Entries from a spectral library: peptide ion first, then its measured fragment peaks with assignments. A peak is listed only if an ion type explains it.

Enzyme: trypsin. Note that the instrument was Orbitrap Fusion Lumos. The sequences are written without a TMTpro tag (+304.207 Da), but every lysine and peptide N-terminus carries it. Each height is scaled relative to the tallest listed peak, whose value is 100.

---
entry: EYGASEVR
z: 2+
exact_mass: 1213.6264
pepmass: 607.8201
masses: [175.119,257.161,274.187,305.214,406.262,434.257,597.320,598.815,618.322,654.342,697.384,725.378,764.358,781.383,794.401,812.409,913.460,923.439,941.453]
heights: [48,15,100,6,6,27,12,12,14,16,7,34,6,56,14,26,12,13,62]
ann: ["y1","y2-17","y2","whole tag","a1","b1","b2","p-18^2","y6","b3","a4","b4","y7-17","y7","b5-18","b5","a6","b6-18","b6"]
Confidence: 99%

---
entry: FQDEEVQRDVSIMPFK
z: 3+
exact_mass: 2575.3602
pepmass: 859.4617
masses: [305.214,424.289,451.320,452.283,580.342,598.388,695.367,695.440,726.356,819.407,826.481,875.950,876.451,941.478,941.980,953.452,1052.519,1881.930]
heights: [16,10,41,22,11,9,32,100,17,23,28,15,25,31,45,23,15,17]
ann: ["whole tag","a1","y1","b1","b2","y2","b3","y3","b9^2","b11^2","y4","b12^2","b12^2 isotope","b13^2","b13^2 isotope","b5","b6","b13"]
Confidence: 99%

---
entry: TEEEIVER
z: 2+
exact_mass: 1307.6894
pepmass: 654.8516
masses: [175.119,287.134,304.161,305.214,386.203,403.229,406.261,516.314,535.305,645.356,645.846,664.346,765.394,774.401,793.389,878.478,903.442,906.473,1005.544,1134.576]
heights: [61,10,11,6,9,8,13,33,11,31,9,23,7,26,100,5,13,56,22,22]
ann: ["y1","y2-17","y2","whole tag","y3-17","y3","b1","y4","b2","y5","p-18^2","b3","a4","y6","b4","a5","y7","b5","b6","b7"]
Confidence: 99%

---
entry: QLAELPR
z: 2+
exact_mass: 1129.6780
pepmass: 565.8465
masses: [175.118,255.145,272.171,305.214,368.228,385.255,433.272,546.356,585.336,617.393,698.421,718.439,746.435,831.529,859.518]
heights: [23,40,32,7,8,58,32,24,11,29,19,11,100,7,33]
ann: ["y1","y2-17","y2","whole tag","y3-17","y3","b1","b2","y5","b3","y6","a4","b4","a5","b5"]
Confidence: 99%

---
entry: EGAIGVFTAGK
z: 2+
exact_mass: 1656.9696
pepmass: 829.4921
masses: [305.214,434.257,451.318,508.342,534.320,562.315,579.378,647.401,675.400,680.424,732.425,827.493,978.554,983.578]
heights: [33,56,100,49,30,62,42,21,50,32,34,42,29,37]
ann: ["whole tag","b1","y1","y2","a3","b3","y3","a4","b4","y4","b5","y5","b7","y7"]
Confidence: 99%

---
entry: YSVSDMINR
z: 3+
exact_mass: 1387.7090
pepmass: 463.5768
masses: [175.119,203.066,272.135,289.162,305.214,334.106,385.219,402.245,440.282,468.278,527.315,533.286,537.299,555.309,626.383,631.283,636.367,648.312,654.379,717.334,735.344,856.437]
heights: [13,6,15,19,17,9,7,41,16,58,12,65,48,100,8,5,7,36,18,7,63,12]
ann: ["y1","int. SD","y2-17","y2","whole tag","int. SDM","y3-17","y3","a1","b1","a2","y4","b2-18","b2","a3","y5-17","b3-18","y5","b3","y6-18","y6","b5"]
Confidence: 99%